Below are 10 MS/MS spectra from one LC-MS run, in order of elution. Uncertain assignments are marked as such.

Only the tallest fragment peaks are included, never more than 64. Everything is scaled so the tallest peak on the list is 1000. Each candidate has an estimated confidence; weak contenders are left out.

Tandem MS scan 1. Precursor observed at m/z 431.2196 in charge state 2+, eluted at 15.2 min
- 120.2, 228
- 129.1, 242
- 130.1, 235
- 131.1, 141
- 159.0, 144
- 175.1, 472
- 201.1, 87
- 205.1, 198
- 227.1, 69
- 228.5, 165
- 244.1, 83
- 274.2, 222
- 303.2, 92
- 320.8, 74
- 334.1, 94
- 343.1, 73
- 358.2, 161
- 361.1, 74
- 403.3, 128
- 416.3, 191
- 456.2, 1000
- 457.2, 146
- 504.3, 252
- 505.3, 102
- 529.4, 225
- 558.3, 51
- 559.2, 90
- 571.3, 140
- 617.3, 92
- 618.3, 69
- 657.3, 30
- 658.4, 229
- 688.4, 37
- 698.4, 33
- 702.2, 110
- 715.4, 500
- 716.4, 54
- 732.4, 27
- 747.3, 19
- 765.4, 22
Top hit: EDLTEVR
Confidence: 95%
Modifications: none
Calculated monoisotopic mass: 860.4240 Da
Precursor error: +0.8 ppm
Cleavages seen: 6 of 6
Neutral mass: 860.425 Da
Assignments:
* 175.1 = y1
* 274.2 = y2
* 403.3 = y3
* 504.3 = y4
* 617.3 = y5
* 732.4 = y6
* 358.2 = b3
* 715.4 = y6-NH3
* 227.1 = b2-H2O
* 505.3 = y4 13C
* 716.4 = y6-NH3 13C

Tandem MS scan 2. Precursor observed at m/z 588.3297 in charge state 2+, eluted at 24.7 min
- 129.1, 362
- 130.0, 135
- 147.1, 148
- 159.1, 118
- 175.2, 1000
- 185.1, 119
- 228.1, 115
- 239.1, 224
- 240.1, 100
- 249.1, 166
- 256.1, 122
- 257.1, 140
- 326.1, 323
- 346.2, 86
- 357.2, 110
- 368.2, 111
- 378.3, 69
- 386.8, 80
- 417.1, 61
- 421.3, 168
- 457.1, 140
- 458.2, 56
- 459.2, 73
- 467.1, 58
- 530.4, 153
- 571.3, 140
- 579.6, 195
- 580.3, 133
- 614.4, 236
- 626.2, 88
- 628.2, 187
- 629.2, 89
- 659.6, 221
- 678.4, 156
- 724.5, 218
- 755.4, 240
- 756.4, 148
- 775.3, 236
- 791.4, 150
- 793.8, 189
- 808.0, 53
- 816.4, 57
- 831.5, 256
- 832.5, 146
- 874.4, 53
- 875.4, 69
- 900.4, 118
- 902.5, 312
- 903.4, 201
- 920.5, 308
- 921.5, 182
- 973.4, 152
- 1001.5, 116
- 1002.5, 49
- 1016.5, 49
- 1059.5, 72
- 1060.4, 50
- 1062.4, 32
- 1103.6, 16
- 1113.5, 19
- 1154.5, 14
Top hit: VRELQEFVR
Confidence: 98%
Modifications: none
Calculated monoisotopic mass: 1174.6459 Da
Precursor error: -0.9 ppm
Cleavages seen: 6 of 8
From protein: MGC78939 protein (st13.S, Q6DEC8)
Taxon: Xenopus laevis
Neutral mass: 1174.645 Da
Assignments:
* 175.2 = y1
* 421.3 = y3
* 678.4 = y5
* 791.4 = y6
* 920.5 = y7
* 755.4 = b6
* 378.3 = b6^2
* 902.5 = b7
* 1001.5 = b8
* 257.1 = y2-NH3
* 1059.5 = y8-NH3
* 239.1 = b2-NH3
* 368.2 = b3-NH3
* 228.1 = a2
* 357.2 = a3
* 874.4 = a7
* 579.6 = p-H2O^2
* 756.4 = b6 13C
* 921.5 = y7 13C
* 1002.5 = b8 13C
* 1060.4 = y8-NH3 13C

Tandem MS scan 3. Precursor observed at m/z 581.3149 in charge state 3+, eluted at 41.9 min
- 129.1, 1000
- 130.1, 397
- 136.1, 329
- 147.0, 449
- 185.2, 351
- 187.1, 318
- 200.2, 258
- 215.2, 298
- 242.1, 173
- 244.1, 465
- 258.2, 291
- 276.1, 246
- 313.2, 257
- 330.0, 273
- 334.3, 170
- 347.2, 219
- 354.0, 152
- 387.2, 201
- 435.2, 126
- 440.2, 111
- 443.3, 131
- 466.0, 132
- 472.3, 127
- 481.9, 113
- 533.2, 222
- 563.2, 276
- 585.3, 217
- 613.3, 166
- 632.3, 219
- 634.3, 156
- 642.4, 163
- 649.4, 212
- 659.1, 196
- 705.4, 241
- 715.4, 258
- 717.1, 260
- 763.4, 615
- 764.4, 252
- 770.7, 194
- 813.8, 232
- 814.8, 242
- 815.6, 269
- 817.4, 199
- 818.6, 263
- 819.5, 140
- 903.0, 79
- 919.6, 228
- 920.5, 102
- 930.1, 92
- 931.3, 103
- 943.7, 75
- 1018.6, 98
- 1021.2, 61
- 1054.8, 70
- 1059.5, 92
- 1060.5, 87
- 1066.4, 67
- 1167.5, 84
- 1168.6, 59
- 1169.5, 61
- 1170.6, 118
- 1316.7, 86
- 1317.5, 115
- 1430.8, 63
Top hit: IAQLEQELNAVKEEK
Confidence: 99%
Modifications: none
Calculated monoisotopic mass: 1740.9258 Da
Precursor error: -1.7 ppm
Cleavages seen: 11 of 14
Neutral mass: 1740.923 Da
Assignments:
* 147.0 = y1
* 276.1 = y2
* 533.2 = y4
* 632.3 = y5
* 817.4 = y7
* 466.0 = y8^2
* 1059.5 = y9
* 354.0 = y9^3
* 1316.7 = y11
* 659.1 = y11^2
* 715.4 = y12^2
* 814.8 = y14^2
* 185.2 = b2
* 313.2 = b3
* 129.1 = y1-H2O
* 1169.5 = y10-H2O
* 585.3 = y10-H2O^2

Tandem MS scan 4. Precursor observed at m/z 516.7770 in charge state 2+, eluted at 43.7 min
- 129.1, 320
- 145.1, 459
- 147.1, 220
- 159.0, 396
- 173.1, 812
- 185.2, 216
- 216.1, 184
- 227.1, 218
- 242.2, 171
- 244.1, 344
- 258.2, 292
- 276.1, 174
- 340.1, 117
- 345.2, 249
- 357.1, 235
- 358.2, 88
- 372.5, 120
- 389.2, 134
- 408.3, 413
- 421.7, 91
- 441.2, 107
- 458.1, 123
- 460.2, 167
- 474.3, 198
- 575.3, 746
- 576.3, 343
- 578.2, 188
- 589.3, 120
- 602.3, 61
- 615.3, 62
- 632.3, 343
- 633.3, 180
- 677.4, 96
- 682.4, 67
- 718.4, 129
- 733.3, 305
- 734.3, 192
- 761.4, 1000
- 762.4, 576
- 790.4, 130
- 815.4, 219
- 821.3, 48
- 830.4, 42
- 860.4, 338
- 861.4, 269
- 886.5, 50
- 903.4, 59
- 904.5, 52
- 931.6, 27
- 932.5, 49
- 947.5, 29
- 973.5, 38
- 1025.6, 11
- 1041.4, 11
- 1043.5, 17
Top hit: TAVWTELGR
Confidence: 95%
Modifications: none
Calculated monoisotopic mass: 1031.5400 Da
Precursor error: -0.5 ppm
Cleavages seen: 6 of 8
Neutral mass: 1031.539 Da
Assignments:
* 345.2 = y3
* 474.3 = y4
* 575.3 = y5
* 761.4 = y6
* 860.4 = y7
* 931.6 = y8
* 173.1 = b2
* 458.1 = b4
* 421.7 = y7-H2O^2
* 145.1 = a2
* 244.1 = a3
* 830.4 = a8
* 159.0 = W immonium
* 576.3 = y5 13C
* 762.4 = y6 13C

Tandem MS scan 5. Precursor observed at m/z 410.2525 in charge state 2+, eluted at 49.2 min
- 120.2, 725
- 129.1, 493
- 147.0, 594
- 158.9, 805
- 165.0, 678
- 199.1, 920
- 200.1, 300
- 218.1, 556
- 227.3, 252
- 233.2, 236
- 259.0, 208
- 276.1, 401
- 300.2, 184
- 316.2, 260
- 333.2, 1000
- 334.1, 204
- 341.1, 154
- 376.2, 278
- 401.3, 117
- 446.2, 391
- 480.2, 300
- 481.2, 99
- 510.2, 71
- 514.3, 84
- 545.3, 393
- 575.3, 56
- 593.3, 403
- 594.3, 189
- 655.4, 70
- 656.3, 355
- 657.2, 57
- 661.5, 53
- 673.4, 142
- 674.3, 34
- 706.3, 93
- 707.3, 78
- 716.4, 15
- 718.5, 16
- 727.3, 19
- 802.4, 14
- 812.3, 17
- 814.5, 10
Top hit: LIIFDAK
Confidence: 98%
Modifications: none
Calculated monoisotopic mass: 818.4902 Da
Precursor error: +0.3 ppm
Cleavages seen: 6 of 6
Neutral mass: 818.490 Da
Assignments:
* 147.0 = y1
* 218.1 = y2
* 333.2 = y3
* 480.2 = y4
* 593.3 = y5
* 706.3 = y6
* 227.3 = b2
* 673.4 = b6
* 129.1 = y1-H2O
* 316.2 = y3-NH3
* 575.3 = y5-H2O
* 655.4 = b6-H2O
* 199.1 = a2
* 401.3 = p-H2O^2
* 120.2 = F immonium
* 481.2 = y4 13C
* 594.3 = y5 13C
* 674.3 = b6 13C

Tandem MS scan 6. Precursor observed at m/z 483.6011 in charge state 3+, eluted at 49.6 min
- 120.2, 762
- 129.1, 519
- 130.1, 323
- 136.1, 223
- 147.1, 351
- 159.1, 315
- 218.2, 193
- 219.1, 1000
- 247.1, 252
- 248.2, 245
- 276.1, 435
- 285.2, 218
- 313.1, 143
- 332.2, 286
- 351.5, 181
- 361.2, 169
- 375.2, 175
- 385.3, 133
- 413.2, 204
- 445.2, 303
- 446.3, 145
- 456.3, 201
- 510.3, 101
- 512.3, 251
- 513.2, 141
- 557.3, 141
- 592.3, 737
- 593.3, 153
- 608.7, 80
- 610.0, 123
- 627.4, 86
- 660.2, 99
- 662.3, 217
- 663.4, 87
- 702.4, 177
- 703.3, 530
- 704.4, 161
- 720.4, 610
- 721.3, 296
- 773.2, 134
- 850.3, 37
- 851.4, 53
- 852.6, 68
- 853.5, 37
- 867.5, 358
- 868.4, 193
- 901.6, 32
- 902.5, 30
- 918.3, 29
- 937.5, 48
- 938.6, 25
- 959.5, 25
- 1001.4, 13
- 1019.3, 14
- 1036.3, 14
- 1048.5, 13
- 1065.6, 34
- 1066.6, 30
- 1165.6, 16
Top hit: KVNAVFQWDITK
Confidence: 85%
Alternative assignments: something else (confidence 15%)
Modifications: none
Calculated monoisotopic mass: 1447.7823 Da
Precursor error: -0.6 ppm
Cleavages seen: 5 of 11
Neutral mass: 1447.781 Da
Assignments:
* 147.1 = y1
* 361.2 = y3
* 662.3 = y5
* 937.5 = y7
* 413.2 = b4
* 512.3 = b5
* 129.1 = y1-H2O
* 592.3 = b10-H2O^2
* 385.3 = a4 or b7-H2O^2
* 510.3 = y8-NH3^2 or y8-H2O^2
* 120.2 = F immonium
* 159.1 = W immonium
* 663.4 = y5 13C
* 938.6 = y7 13C

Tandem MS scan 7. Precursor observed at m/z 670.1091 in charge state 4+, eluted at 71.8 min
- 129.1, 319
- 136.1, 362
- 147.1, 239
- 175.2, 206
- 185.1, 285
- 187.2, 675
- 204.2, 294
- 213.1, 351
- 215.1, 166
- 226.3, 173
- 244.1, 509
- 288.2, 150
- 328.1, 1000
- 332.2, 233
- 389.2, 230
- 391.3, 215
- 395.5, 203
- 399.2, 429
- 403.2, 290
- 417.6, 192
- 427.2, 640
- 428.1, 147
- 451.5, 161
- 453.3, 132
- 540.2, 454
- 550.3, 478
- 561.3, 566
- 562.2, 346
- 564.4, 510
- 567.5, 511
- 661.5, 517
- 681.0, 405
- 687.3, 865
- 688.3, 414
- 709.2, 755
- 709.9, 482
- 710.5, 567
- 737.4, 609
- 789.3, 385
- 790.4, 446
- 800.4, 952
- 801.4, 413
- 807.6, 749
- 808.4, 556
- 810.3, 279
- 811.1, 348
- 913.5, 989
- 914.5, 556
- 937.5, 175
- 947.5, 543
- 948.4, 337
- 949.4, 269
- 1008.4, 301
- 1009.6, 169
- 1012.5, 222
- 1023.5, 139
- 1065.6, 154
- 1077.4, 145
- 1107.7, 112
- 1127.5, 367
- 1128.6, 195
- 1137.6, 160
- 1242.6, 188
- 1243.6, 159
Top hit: no confident match
Neutral mass: 2676.407 Da

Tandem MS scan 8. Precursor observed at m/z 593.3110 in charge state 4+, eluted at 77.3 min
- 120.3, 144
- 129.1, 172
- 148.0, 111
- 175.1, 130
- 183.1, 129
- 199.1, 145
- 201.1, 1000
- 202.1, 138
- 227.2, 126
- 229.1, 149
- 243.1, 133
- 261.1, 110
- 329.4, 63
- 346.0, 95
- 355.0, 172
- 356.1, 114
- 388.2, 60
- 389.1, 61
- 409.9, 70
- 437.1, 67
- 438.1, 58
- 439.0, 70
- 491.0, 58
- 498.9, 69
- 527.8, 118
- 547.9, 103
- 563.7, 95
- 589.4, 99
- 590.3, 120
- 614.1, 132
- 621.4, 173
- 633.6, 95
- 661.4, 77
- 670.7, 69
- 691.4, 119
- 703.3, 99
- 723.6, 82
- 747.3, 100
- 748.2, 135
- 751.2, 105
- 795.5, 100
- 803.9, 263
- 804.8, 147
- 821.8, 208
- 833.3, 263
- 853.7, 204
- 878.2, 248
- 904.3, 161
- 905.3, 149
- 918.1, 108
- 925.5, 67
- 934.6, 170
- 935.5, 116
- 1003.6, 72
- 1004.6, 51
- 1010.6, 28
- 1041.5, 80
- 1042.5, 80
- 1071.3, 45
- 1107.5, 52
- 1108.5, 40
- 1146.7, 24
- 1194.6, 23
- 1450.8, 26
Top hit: no confident match
Neutral mass: 2369.215 Da

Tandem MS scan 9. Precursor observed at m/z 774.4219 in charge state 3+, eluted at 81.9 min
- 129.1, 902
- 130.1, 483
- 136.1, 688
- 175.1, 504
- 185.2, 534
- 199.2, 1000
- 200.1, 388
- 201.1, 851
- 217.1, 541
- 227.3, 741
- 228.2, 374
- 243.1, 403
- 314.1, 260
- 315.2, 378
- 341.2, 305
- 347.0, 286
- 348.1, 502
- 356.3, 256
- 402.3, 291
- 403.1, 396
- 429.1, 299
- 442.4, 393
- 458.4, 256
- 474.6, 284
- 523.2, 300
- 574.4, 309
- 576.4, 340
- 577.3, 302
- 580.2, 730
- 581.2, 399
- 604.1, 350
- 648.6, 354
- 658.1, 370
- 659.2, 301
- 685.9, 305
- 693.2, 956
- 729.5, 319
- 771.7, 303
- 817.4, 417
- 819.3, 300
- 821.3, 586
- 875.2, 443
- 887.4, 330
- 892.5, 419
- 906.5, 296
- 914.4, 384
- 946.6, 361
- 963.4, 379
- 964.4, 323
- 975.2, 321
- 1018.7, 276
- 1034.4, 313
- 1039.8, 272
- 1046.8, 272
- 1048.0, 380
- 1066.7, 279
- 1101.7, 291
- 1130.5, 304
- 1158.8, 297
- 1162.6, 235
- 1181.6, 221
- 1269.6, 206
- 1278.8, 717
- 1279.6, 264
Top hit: LLEFNQGKLPFAAAQIGNSFR
Confidence: 99%
Modifications: none
Calculated monoisotopic mass: 2320.2328 Da
Precursor error: +4.8 ppm
Cleavages seen: 12 of 20
Neutral mass: 2320.244 Da
Assignments:
* 175.1 = y1
* 523.2 = y4
* 580.2 = y5
* 693.2 = y6
* 821.3 = y7
* 892.5 = y8
* 963.4 = y9
* 1034.4 = y10
* 1181.6 = y11
* 1278.8 = y12
* 1048.0 = y19^2
* 227.3 = b2
* 356.3 = b3
* 1269.6 = b11-H2O
* 199.2 = a2
* 1279.6 = y12 13C

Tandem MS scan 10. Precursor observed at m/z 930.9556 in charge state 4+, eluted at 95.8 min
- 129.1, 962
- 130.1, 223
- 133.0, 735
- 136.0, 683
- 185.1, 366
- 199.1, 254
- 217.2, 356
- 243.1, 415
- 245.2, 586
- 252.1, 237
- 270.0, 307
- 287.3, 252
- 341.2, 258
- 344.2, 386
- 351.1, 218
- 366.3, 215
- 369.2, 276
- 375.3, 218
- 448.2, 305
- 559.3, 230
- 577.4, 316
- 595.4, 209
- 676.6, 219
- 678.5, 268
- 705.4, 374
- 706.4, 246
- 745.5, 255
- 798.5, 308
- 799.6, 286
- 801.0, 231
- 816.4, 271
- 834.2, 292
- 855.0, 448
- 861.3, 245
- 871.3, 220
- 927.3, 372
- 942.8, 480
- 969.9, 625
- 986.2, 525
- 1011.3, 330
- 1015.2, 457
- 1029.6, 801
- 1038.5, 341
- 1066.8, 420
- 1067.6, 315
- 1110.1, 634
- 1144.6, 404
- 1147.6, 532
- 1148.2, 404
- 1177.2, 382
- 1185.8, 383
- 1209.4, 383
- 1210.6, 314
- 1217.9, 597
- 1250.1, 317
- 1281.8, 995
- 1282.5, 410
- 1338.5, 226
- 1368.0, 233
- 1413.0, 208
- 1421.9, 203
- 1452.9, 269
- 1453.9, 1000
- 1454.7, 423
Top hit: unknown
Neutral mass: 3719.793 Da

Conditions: Sample organism: Xenopus laevis. Experimental condition: material: egg extract; extract: biotinylated H3.3 N-terminal tail peptide pull-down, streptavidin beads. enzyme=trypsin. Spectra were acquired by HCD fragmentation; the instrument was Orbitrap Fusion. Fragment masses are of low resolution, good to about 0.5 m/z.